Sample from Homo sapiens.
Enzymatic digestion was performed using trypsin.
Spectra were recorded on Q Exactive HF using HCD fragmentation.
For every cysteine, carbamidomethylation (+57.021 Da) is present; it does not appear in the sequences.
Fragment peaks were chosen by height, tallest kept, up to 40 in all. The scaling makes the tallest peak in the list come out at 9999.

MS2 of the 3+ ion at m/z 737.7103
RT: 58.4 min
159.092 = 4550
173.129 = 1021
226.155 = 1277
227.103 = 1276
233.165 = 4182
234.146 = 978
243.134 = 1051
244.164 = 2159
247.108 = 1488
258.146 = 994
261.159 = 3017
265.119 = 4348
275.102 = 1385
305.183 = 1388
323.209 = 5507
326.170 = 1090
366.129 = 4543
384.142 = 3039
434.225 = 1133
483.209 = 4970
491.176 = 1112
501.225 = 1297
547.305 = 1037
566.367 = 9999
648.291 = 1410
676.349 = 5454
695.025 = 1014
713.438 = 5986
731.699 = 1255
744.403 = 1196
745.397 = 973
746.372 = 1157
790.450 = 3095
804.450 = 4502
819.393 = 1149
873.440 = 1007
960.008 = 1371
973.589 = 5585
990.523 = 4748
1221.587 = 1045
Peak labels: 676.349 -> y6+ | 990.523 -> y8+ | 159.092 -> imm. W | 804.450 -> y7+ | 265.119 -> a2+ | 305.183 -> y3+ | 275.102 -> b2-H2O+ | 960.008 -> y17++ | 731.699 -> precursor-H2O+++ | 744.403 -> y13++ | 819.393 -> b7-H2O+ | 434.225 -> y4+ | 491.176 -> b4-H2O+ | 1221.587 -> b11+ | 547.305 -> y5+ | 234.146 -> y2+
Proposed sequence: EYDTSKIEAAIWKEIEASK
How sure: 0.99
Next best: none
Chemical formula: C99H155N23O34 | Calculated monoisotopic mass: 2210.1107 Da | Error: -0.7 ppm | Cleavages seen: 9 of 18 | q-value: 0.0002 | Species: Homo sapiens | Measured neutral mass: 2210.109 Da | Residues whose order the peaks leave open: E1-Y2, D3-K6, I7-I11, S18-K19